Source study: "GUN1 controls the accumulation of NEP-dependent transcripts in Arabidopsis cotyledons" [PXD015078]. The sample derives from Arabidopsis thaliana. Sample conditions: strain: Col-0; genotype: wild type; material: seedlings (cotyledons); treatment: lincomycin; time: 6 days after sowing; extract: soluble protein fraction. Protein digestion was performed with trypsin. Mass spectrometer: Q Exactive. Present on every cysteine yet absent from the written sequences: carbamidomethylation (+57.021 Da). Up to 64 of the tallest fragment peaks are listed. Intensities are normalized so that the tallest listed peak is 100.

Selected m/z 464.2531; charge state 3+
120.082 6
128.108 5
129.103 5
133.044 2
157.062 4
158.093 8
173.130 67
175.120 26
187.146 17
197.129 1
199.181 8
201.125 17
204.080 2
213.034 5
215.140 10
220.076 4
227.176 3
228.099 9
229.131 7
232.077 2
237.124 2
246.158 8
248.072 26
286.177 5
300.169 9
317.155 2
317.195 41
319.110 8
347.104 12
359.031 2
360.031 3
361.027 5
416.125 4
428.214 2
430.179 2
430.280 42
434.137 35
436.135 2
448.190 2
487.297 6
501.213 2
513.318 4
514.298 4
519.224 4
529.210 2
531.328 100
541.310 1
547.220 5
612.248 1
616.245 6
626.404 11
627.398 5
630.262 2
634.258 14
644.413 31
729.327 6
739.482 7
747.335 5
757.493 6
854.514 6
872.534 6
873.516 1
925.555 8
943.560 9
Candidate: TVSCADILTLAAR [0.99]
Formula: C58H103N17O20S; Mass error: +6.4 ppm; Bond coverage: 10 of 12; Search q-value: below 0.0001; Measured neutral mass: 1389.737 Da; Order taken from the database: T1-V2, S3-C4
Ions assigned: Imm-C(cam) (133.044); y1-NH3 (158.093); a2 (173.130); y1 (175.120); int. LT-CO (187.146); int. LT-H2O (197.129); int. IL-CO (199.181); b2 (201.125); int. CA-CO (204.080); int. LT (215.140); int. SC-CO (220.076); int. IL (227.176); y2-NH3 (229.131); int. CA (232.077); y2 (246.158); int. SC (248.072); int. TLA (286.177); y3-NH3 (300.169); y3 (317.195); int. SCA (319.110); int. CAD (347.104); b4-H2O (430.179); y4 (430.280); int. SCAD (434.137); b4 (448.190); b5-H2O (501.213); y5-H2O (513.318); y5-NH3 (514.298); b5 (519.224); y5 (531.328); b6-H2O (616.245); y6-H2O (626.404); b6 (634.258); y6 (644.413); b7-H2O (729.327); y7-H2O (739.482); b7 (747.335); y7 (757.493); y8-H2O (854.514); y8 (872.534); y9-H2O (925.555); y9 (943.560)